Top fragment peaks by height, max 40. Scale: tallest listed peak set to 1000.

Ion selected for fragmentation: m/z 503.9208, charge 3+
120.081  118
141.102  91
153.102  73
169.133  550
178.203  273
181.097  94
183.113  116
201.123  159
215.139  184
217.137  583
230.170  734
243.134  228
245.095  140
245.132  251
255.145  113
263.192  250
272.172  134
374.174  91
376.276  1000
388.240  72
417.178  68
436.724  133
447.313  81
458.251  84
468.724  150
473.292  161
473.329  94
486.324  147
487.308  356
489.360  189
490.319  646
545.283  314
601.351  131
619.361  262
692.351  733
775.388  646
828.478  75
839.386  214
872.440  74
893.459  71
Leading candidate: LMIEMDGTENK(tmt)
How sure: favoured, 80%
Alternative assignments: none found
Precursor neutral mass: 1508.741 Da
Assigned peaks: 376.28 y1+, 490.32 y2+, 619.36 y3+, 245.13 b2+, 473.29 y2-NH3+, 601.35 y3-H2O+, 217.14 a2+, 374.17 internal-MIE, 230.17 cleaved tag

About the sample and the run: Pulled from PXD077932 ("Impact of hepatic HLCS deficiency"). Biological source: Mus musculus. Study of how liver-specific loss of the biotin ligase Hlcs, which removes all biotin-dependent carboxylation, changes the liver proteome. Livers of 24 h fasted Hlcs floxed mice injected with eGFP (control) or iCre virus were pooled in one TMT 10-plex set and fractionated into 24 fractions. Sample details: run type: fraction series; material: liver; genotype: Hlcs floxed; time: 24 h fasted; tmt mix: eGFP-injected control and iCre-injected Hlcs liver knockout; fraction: 21. The proteins were cleaved with trypsin. For these measurements the instrument was Orbitrap Fusion Lumos and fragmentation was done by HCD.